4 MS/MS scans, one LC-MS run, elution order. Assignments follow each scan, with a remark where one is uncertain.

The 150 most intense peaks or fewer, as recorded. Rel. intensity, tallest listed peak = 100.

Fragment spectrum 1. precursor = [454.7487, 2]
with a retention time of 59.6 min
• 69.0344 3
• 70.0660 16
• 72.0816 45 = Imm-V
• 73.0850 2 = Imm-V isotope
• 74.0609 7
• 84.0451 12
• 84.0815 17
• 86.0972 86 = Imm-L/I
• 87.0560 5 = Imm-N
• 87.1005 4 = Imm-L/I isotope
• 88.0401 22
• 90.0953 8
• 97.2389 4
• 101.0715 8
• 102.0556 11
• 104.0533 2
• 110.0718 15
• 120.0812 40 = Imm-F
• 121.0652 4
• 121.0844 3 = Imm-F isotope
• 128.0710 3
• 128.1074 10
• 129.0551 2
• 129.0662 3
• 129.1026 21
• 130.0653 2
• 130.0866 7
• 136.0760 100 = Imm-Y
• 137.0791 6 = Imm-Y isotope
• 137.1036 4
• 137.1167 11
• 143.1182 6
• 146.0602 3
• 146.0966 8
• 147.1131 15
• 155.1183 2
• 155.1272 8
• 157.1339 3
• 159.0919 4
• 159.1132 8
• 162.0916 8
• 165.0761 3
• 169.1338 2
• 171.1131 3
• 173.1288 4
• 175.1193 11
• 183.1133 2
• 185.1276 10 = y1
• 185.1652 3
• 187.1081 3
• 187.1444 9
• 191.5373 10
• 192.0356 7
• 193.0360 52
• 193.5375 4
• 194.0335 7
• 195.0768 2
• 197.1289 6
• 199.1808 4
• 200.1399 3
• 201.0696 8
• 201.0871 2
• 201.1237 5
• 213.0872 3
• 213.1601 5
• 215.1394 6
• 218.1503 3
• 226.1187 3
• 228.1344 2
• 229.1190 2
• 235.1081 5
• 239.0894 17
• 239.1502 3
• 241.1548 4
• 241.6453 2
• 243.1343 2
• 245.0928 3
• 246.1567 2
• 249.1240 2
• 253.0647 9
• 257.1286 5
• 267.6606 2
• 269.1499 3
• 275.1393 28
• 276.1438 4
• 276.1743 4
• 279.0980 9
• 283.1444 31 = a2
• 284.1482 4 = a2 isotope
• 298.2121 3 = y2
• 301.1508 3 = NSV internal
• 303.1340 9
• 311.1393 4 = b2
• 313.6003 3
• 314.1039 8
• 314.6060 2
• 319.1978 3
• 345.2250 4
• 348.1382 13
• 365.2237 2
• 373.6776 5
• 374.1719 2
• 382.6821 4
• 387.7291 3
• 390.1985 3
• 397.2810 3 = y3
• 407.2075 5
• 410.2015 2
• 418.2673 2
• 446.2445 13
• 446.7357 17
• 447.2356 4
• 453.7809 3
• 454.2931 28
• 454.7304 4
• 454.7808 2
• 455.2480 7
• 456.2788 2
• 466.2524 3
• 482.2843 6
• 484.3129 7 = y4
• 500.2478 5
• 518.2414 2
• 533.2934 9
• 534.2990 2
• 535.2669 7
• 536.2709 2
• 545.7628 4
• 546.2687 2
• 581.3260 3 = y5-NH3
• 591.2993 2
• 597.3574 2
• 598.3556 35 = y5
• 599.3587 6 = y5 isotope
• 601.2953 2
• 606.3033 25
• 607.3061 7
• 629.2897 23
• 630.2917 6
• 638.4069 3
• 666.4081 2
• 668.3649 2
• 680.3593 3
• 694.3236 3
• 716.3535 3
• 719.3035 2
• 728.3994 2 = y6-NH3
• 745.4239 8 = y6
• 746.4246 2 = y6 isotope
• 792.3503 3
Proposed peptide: YFNSVIR[Label:13C(6)15N(4)] (moderate, 65%)

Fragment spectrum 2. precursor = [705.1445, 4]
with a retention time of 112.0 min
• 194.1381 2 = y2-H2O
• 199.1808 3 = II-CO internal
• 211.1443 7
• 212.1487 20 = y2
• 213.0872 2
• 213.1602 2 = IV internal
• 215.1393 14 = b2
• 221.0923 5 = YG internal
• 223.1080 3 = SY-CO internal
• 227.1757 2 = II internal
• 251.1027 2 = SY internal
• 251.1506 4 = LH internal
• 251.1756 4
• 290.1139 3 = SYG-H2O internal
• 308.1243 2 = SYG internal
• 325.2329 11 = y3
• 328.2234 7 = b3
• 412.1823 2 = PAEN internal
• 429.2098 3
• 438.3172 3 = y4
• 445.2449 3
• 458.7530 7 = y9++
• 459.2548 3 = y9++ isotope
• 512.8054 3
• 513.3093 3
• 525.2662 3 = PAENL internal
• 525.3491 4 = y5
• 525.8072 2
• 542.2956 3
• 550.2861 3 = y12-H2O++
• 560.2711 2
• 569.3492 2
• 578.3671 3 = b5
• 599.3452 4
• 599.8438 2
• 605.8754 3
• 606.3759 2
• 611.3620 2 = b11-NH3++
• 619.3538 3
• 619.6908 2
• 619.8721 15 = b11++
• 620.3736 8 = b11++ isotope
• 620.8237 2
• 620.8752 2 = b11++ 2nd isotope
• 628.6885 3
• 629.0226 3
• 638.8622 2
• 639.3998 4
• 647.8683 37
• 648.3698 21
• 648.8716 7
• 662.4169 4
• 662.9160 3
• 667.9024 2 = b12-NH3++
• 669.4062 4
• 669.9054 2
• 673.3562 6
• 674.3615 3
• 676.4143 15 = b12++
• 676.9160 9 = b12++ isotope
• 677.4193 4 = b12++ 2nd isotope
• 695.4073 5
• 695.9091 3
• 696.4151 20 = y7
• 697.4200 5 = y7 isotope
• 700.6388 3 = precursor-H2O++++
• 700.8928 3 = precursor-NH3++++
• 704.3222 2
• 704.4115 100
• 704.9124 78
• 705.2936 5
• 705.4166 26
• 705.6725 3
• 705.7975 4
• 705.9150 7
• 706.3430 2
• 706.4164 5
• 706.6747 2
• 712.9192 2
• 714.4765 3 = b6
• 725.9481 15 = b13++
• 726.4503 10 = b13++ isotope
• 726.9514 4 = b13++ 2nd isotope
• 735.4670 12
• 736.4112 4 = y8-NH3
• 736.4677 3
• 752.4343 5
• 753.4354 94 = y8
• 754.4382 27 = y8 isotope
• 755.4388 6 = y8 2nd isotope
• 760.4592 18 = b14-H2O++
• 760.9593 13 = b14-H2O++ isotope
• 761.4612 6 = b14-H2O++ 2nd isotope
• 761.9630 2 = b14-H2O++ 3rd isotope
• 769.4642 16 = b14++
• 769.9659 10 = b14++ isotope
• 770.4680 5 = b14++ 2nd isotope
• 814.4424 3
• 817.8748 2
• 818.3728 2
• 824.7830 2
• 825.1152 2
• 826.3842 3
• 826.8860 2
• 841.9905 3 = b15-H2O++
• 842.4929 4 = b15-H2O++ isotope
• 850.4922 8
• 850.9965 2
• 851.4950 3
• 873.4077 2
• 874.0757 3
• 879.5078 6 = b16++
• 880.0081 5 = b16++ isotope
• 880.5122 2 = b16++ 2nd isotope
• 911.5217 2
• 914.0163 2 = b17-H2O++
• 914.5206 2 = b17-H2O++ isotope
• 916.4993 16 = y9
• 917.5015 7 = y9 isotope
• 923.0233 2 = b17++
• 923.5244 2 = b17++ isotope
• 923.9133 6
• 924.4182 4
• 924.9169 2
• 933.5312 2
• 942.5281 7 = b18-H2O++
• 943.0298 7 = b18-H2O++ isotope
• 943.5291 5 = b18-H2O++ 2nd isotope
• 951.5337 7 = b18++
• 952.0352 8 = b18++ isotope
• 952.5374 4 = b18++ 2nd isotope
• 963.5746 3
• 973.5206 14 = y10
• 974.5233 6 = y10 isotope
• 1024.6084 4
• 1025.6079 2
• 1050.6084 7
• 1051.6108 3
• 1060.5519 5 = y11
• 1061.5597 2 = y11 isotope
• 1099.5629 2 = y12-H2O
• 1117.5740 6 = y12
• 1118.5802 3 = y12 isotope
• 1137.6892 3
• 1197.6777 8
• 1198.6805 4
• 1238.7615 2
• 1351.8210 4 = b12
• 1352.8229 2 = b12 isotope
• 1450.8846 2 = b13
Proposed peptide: TIILHK[Label:13C(6)15N(2)]PAENLIVSYGSGYGGNSLLGK[Label:13C(6)15N(2)] (very strong, 99%)
Formula: C115[13C]12H205N29[15N]4O38; Theoretical neutral mass: 2816.5407 Da; Protein's organism: Drosophila melanogaster

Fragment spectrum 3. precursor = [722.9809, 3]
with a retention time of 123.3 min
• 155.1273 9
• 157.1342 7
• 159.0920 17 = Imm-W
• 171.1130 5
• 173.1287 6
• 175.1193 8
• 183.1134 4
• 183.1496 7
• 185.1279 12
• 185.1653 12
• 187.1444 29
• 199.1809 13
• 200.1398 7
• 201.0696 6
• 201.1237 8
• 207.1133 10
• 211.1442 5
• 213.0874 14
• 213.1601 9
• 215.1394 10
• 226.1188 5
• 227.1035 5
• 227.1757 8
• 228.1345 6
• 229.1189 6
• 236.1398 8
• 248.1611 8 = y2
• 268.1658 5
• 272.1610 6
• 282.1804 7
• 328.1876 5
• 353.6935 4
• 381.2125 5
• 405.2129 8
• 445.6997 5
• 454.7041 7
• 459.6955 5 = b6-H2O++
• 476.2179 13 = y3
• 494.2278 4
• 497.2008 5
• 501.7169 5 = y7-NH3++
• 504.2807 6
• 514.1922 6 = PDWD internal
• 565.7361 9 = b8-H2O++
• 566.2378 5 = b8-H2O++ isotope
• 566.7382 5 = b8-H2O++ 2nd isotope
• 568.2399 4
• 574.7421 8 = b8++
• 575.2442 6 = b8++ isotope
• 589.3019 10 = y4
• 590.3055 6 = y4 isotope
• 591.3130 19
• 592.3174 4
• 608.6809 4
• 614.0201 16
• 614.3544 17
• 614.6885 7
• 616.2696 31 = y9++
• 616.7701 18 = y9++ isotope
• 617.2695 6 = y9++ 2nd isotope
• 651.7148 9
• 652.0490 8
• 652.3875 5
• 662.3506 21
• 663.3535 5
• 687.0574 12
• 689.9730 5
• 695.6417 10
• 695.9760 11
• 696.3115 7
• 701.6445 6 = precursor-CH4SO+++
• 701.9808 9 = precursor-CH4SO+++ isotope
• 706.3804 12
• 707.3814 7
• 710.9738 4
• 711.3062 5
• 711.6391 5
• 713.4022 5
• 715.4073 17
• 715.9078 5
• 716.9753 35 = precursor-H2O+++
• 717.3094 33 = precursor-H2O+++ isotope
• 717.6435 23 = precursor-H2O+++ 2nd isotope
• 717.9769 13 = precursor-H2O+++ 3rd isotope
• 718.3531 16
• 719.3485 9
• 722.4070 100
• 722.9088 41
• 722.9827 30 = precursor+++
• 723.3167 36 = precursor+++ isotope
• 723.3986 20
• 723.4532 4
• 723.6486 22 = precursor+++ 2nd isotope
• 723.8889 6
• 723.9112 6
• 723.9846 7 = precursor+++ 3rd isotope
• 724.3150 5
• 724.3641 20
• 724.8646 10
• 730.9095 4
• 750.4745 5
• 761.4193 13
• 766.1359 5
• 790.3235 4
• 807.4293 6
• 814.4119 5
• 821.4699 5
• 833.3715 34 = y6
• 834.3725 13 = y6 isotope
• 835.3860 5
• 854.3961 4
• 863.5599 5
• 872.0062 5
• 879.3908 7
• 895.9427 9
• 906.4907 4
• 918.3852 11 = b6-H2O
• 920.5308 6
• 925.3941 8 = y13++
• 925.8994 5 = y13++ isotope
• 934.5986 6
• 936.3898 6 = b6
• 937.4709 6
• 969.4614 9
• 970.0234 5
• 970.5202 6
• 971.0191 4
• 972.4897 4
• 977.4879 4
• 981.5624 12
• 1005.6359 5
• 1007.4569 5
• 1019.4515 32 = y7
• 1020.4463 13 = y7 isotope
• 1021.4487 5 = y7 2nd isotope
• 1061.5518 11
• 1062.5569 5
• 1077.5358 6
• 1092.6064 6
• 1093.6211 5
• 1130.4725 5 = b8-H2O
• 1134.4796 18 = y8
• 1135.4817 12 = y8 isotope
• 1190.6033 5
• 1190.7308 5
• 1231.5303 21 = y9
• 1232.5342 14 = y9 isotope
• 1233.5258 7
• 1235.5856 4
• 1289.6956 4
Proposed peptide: [Acetyl]-M[Oxidation]KDKC[Nethylmaleimide]FPDWDEIC[Nethylmaleimide]TK (strong, 85%)
Formula: C95H139N21O31S3; Theoretical neutral mass: 2165.9108 Da

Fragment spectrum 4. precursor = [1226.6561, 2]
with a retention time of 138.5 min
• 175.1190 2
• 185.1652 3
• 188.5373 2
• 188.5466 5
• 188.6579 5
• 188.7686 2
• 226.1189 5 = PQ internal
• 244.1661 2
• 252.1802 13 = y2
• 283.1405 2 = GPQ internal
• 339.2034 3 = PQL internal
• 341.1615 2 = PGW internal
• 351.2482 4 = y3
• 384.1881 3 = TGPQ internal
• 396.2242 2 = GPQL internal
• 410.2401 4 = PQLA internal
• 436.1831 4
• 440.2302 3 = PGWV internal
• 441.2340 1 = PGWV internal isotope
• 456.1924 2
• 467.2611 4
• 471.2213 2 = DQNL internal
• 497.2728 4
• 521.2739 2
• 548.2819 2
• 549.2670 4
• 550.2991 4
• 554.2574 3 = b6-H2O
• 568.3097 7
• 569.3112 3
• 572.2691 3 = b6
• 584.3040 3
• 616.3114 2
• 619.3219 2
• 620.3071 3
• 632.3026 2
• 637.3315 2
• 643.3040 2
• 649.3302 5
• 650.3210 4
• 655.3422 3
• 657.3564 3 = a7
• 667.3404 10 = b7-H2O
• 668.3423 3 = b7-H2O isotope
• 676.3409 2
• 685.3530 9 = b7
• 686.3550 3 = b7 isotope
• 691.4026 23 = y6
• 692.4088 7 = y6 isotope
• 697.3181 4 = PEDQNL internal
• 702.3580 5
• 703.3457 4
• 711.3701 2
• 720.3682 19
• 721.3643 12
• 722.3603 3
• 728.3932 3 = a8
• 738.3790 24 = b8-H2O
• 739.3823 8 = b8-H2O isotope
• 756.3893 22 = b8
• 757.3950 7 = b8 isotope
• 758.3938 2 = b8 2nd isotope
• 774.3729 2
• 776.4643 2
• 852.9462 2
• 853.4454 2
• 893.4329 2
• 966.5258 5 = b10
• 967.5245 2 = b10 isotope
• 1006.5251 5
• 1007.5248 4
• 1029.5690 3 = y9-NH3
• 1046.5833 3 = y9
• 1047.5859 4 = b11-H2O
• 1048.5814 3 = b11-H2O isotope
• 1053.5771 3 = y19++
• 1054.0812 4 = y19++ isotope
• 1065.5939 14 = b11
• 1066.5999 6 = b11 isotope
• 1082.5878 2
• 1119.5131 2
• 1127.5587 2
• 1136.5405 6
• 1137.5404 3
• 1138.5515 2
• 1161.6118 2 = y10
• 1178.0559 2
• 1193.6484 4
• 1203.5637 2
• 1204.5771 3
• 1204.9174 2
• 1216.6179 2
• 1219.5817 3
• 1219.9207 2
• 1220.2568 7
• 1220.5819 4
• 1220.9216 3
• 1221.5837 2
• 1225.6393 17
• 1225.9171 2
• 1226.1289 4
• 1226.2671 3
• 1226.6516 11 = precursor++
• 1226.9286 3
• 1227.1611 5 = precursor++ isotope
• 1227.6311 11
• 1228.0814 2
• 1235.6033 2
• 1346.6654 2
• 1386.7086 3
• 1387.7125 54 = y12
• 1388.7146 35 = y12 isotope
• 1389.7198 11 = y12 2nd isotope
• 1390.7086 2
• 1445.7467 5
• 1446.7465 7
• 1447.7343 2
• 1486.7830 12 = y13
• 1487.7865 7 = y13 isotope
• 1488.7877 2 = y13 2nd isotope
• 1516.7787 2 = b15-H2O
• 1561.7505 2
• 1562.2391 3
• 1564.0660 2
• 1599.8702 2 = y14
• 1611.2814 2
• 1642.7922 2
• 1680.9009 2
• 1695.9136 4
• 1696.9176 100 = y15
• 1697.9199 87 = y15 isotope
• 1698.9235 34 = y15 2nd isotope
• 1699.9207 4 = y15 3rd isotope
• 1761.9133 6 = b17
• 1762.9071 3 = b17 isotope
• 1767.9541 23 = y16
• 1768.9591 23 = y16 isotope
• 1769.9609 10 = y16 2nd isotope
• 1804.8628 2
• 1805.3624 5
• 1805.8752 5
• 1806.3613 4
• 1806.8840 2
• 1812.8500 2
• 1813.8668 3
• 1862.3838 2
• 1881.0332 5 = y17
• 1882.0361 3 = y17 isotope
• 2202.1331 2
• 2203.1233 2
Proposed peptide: TSTGPQLAPIVPEDQNLPGWVPK[Label:13C(6)15N(2)] (very strong, 99%)
Formula: C105[13C]6H174N26[15N]2O34; Theoretical neutral mass: 2451.2889 Da; Protein's organism: Drosophila melanogaster

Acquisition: The sample was obtained from Drosophila melanogaster. Conditions of this sample: strain: S2R+; material: cells; silac mix: Hakai knockdown (heavy) vs lacZ control knockdown (light), forward. The protease here was trypsin. These are HCD spectra acquired on Q Exactive Plus.